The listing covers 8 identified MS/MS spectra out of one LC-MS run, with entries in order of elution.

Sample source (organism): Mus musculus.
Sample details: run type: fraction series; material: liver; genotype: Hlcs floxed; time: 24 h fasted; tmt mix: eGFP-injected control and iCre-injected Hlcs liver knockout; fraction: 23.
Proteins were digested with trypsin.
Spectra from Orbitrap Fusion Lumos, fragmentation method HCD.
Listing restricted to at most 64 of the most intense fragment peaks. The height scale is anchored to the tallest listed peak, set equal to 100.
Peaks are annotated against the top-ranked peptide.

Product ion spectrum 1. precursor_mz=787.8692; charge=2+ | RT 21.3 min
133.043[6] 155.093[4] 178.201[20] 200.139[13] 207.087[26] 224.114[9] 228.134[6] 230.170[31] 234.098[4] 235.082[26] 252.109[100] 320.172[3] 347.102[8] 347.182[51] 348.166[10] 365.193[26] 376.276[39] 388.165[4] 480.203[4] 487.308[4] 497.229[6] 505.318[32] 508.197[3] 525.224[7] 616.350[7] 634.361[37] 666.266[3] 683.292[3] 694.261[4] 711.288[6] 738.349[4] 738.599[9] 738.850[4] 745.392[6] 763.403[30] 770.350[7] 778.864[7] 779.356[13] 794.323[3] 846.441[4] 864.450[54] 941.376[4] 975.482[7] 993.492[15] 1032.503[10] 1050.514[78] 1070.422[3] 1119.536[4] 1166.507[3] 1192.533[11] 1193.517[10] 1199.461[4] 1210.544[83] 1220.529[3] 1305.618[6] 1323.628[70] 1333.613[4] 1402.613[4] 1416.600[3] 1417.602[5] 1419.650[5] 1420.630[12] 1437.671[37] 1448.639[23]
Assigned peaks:
- immonium C(cam), 133.043
- int NL-CO, 200.139
- a(2), 224.114
- int NL, 228.134
- tag ion, 230.170
- b(2)-H2O, 234.098
- b(2)-NH3, 235.082
- b(2), 252.109
- int C(cam)GE, 347.102
- b(3)-H2O, 347.182
- b(3)-NH3, 348.166
- b(3), 365.193
- y(1), 376.276
- int NLC(cam), 388.165
- y(2)-H2O, 487.308
- a(4), 497.229
- y(2), 505.318
- b(4)-NH3, 508.197
- b(4), 525.224
- y(3)-H2O, 616.350
- y(3), 634.361
- a(6), 683.292
- b(6)-NH3, 694.261
- b(6), 711.288
- y(4)-H2O, 745.392
- y(4), 763.403
- precursor-H2O²⁺, 778.864
- precursor-NH3²⁺, 779.356
- b(7)-H2O, 794.323
- y(5)-H2O, 846.441
- y(5), 864.450
- b(8), 941.376
- y(6)-H2O, 975.482
- y(6), 993.492
- y(7)-H2O, 1032.503
- y(7), 1050.514
- b(9), 1070.422
- y(8)-H2O, 1192.533
- y(8)-NH3, 1193.517
- b(10), 1199.461
- y(8), 1210.544
- y(9)-H2O, 1305.618
- y(9), 1323.628
- y(10)-H2O, 1419.650
- y(10), 1437.671
Peptide call: HNLC(cam)GETEEEK(tmt)
Reliability: secure
Mods: carbamidomethylation on C4 and a TMT 6/10/11-plex tag on K11
Formula: C61[13C]4H104N17[15N]O25S

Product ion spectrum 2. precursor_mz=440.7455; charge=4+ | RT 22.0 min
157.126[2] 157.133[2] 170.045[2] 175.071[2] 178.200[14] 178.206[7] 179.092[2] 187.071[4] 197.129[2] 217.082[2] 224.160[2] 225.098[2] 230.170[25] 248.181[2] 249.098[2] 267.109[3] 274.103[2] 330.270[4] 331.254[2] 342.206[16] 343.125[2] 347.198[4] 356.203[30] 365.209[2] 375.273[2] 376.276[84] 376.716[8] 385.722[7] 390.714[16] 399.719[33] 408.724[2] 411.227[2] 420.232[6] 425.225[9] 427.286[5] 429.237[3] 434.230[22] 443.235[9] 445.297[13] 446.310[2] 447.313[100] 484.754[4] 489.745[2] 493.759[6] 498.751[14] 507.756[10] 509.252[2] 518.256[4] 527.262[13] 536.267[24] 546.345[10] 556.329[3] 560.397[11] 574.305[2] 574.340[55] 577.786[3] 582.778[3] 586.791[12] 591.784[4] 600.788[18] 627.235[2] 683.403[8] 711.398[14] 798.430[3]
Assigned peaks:
- int SS, 175.071
- int EG, 187.071
- int SE, 217.082
- y(2)²⁺, 224.160
- int HS, 225.098
- tag ion, 230.170
- int EH-H2O, 249.098
- int EH, 267.109
- int SEG, 274.103
- a(1), 330.270
- b(4)-H2O²⁺, 347.198
- b(4)²⁺, 356.203
- y(1), 376.276
- b(5)-H2O²⁺, 390.714
- b(5)²⁺, 399.719
- b(2)-H2O, 427.286
- b(6)-H2O²⁺, 434.230
- b(6)²⁺, 443.235
- b(2), 445.297
- y(2), 447.313
- b(7)-H2O²⁺, 498.751
- b(7)²⁺, 507.756
- b(8)-H2O²⁺, 527.262
- b(8)²⁺, 536.267
- a(3), 546.345
- b(3)-H2O, 556.329
- y(3), 560.397
- b(3), 574.340
- b(9)-H2O²⁺, 591.784
- b(9)²⁺, 600.788
- a(4), 683.403
- b(4), 711.398
- b(5), 798.430
Peptide call: K(tmt)SEHSSEGELAK(tmt)
Reliability: probable
Mods: a TMT 6/10/11-plex tag on K1 and a TMT 6/10/11-plex tag on K12
Formula: C69[13C]8H128N18[15N]2O26

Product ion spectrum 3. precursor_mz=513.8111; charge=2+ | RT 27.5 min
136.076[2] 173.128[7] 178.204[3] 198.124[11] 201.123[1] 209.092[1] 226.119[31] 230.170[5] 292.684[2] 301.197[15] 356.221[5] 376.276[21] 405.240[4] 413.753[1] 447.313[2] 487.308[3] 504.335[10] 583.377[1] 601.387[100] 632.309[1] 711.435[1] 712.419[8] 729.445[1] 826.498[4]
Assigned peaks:
- a(2), 173.128
- int PQ-CO, 198.124
- b(2), 201.123
- int PQ, 226.119
- tag ion, 230.170
- y(1), 376.276
- y(5)-NH3²⁺, 405.240
- y(5)²⁺, 413.753
- y(2)-NH3, 487.308
- y(2), 504.335
- y(3)-H2O, 583.377
- y(3), 601.387
- y(4)-H2O, 711.435
- y(4)-NH3, 712.419
- y(4), 729.445
- y(5), 826.498
Peptide call: SLPQPQK(tmt)
Reliability: secure
Mods: a TMT 6/10/11-plex tag on K7
Formula: C43[13C]4H80N11[15N]O13

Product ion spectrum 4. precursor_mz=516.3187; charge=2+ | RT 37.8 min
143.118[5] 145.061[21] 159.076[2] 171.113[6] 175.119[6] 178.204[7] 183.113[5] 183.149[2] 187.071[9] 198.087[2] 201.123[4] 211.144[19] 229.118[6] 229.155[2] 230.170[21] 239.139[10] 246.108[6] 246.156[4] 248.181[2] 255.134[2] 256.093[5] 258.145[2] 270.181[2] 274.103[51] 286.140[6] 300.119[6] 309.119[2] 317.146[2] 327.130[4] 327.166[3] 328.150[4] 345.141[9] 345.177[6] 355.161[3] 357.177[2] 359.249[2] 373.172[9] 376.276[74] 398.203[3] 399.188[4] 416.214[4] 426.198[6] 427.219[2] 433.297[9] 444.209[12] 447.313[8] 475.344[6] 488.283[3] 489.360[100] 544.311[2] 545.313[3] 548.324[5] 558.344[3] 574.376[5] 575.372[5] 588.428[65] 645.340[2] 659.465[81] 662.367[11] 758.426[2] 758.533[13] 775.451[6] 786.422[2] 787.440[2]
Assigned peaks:
- int VA-CO, 143.118
- b(2), 145.061
- int GE-CO, 159.076
- int VA, 171.113
- int GE, 187.071
- int EV-CO, 201.123
- int EV, 229.118
- tag ion, 230.170
- a(3), 246.108
- b(3)-H2O, 256.093
- int VAV, 270.181
- b(3), 274.103
- int GEV, 286.140
- a(4), 345.177
- b(4)-H2O, 355.161
- int GEVA, 357.177
- y(1)-NH3, 359.249
- b(4), 373.172
- y(1), 376.276
- a(5), 416.214
- b(5)-H2O, 426.198
- b(5), 444.209
- y(2), 489.360
- y(3), 588.428
- y(4), 659.465
- y(5), 758.533
Peptide call: SGEVAVLK(tmt)
Reliability: secure
Mods: a TMT 6/10/11-plex tag on K8
Formula: C43[13C]4H83N10[15N]O14

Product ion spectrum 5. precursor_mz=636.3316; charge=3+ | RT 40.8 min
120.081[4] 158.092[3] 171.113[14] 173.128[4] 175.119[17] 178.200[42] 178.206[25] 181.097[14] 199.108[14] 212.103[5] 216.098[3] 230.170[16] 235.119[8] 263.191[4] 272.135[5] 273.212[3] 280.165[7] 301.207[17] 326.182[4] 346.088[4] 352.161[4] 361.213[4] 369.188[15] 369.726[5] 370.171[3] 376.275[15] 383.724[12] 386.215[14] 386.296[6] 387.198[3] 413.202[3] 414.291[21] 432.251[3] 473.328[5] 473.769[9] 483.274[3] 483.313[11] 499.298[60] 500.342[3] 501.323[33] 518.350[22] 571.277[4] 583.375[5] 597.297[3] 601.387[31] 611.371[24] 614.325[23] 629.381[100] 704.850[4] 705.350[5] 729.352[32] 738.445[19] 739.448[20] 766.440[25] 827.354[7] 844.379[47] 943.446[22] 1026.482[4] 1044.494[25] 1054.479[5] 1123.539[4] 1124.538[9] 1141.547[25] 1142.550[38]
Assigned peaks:
- y(1)-NH3, 158.092
- int PT-CO, 171.113
- y(1), 175.119
- int PT-H2O, 181.097
- int PT, 199.108
- int PN, 212.103
- int SQ, 216.098
- tag ion, 230.170
- int HP, 235.119
- y(2)-NH3, 272.135
- a(1), 273.212
- b(1), 301.207
- int N(deam)DD, 346.088
- y(3)-NH3, 369.188
- b(5)²⁺, 383.724
- y(3), 386.215
- a(2), 386.296
- int PTVN(deam), 413.202
- b(2), 414.291
- b(6)²⁺, 432.251
- a(3), 473.328
- b(7)-H2O²⁺, 473.769
- b(3)-H2O, 483.313
- y(4), 499.298
- b(3), 501.323
- y(10)²⁺, 571.277
- y(5)-NH3, 597.297
- a(4), 601.387
- b(4)-H2O, 611.371
- y(5), 614.325
- b(4), 629.381
- b(11)²⁺, 704.850
- b(11)²⁺ 13C, 705.350
- y(6), 729.352
- a(5), 738.445
- b(5), 766.440
- y(7)-NH3, 827.354
- y(7), 844.379
- y(8), 943.446
- y(9)-H2O, 1026.482
- y(9), 1044.494
- y(10)-H2O, 1123.539
- y(10), 1141.547
Peptide call: (tmt)-ALSQHPTVN(deam)DDLPNR
Reliability: secure
Mods: a TMT 6/10/11-plex tag on the N-terminus and deamidation on N9
Formula: C78[13C]4H132N23[15N]O28

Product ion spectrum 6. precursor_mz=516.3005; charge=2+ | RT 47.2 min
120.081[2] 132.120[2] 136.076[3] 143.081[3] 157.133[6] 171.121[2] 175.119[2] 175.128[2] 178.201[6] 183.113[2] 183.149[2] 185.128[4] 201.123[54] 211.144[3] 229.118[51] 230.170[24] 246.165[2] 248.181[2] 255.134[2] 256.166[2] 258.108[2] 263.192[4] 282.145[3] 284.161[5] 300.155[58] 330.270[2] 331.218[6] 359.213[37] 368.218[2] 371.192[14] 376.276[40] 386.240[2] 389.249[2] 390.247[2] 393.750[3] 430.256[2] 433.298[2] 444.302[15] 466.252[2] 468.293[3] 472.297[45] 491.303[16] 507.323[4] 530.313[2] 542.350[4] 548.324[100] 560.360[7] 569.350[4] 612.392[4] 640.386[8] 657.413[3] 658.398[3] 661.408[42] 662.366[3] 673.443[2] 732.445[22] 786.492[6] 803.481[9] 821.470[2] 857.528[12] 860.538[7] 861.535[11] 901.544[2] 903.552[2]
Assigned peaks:
- int AA, 143.081
- int LA-CO, 157.133
- int LA, 185.128
- a(2), 201.123
- b(2), 229.118
- tag ion, 230.170
- int LAA, 256.166
- b(3)-H2O, 282.145
- b(3), 300.155
- b(4), 371.192
- y(1), 376.276
- y(2), 491.303
- y(3)-H2O, 530.313
- y(3), 548.324
- y(4), 661.408
- y(5), 732.445
- y(6), 803.481
Peptide call: DLAALGDK(tmt)
Reliability: secure
Mods: a TMT 6/10/11-plex tag on K8
Formula: C42[13C]4H79N10[15N]O15

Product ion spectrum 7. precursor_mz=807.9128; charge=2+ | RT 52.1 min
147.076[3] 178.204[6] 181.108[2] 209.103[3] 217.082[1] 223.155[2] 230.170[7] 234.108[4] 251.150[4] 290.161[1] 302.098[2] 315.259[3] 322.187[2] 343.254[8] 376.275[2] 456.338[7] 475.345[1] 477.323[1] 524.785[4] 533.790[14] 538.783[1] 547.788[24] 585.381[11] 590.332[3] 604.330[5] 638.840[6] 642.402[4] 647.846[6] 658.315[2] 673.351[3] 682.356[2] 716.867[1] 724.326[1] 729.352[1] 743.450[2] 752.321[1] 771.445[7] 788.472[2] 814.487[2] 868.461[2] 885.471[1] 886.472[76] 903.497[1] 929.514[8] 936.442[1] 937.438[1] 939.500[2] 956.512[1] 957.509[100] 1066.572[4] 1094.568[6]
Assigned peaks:
- y(1), 147.076
- int AH-CO, 181.108
- int AH, 209.103
- y(2)-NH3, 217.082
- int HL-CO, 223.155
- tag ion, 230.170
- y(2), 234.108
- int HL, 251.150
- int GED, 302.098
- a(1), 315.259
- int AHL, 322.187
- b(1), 343.254
- b(2), 456.338
- b(8)-H2O²⁺, 538.783
- b(8)²⁺, 547.788
- b(3), 585.381
- b(9)²⁺, 604.330
- b(10)-H2O²⁺, 638.840
- b(4), 642.402
- b(10)²⁺, 647.846
- y(6), 658.315
- b(11)-H2O²⁺, 682.356
- y(7), 729.352
- a(5), 743.450
- b(5), 771.445
- b(6)-H2O, 868.461
- b(6), 886.472
- a(7), 929.514
- b(7)-H2O, 939.500
- b(7), 957.509
- a(8), 1066.572
- b(8), 1094.568
Peptide call: (tmt)-LLEGEDAHLSSSQ
Reliability: secure
Mods: a TMT 6/10/11-plex tag on the N-terminus
Formula: C65[13C]4H112N17[15N]O26

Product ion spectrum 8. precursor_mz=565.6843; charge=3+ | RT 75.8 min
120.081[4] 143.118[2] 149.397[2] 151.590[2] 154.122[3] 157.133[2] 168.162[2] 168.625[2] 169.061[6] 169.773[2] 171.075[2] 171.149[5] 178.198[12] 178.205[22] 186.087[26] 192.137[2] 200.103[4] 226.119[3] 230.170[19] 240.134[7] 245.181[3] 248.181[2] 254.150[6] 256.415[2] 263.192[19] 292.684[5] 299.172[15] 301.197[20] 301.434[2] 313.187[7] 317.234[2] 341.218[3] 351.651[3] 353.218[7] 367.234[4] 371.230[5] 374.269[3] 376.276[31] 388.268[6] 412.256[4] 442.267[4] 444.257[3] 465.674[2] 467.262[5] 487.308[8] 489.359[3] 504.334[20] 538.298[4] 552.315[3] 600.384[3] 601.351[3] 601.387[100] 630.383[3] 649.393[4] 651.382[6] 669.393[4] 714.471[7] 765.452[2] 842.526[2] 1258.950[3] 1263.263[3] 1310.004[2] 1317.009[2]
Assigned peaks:
- b(2)-NH3, 169.061
- b(2), 186.087
- int AQ, 200.103
- int PQ, 226.119
- tag ion, 230.170
- y(3)-NH3²⁺, 292.684
- b(3), 299.172
- y(3)²⁺, 301.197
- int LAQ, 313.187
- int NLI, 341.218
- int IASV, 371.230
- y(1), 376.276
- b(4), 412.256
- int QIPQ, 467.262
- y(2)-NH3, 487.308
- y(2), 504.334
- b(6)-H2O, 552.315
- y(3), 601.387
- b(7)-H2O, 651.382
- b(7), 669.393
- y(4), 714.471
- b(8)-NH3, 765.452
- y(5), 842.526
Peptide call: ANLIASVLAQIPQK(tmt)
Reliability: secure
Mods: a TMT 6/10/11-plex tag on K14
Formula: C74[13C]4H136N19[15N]O21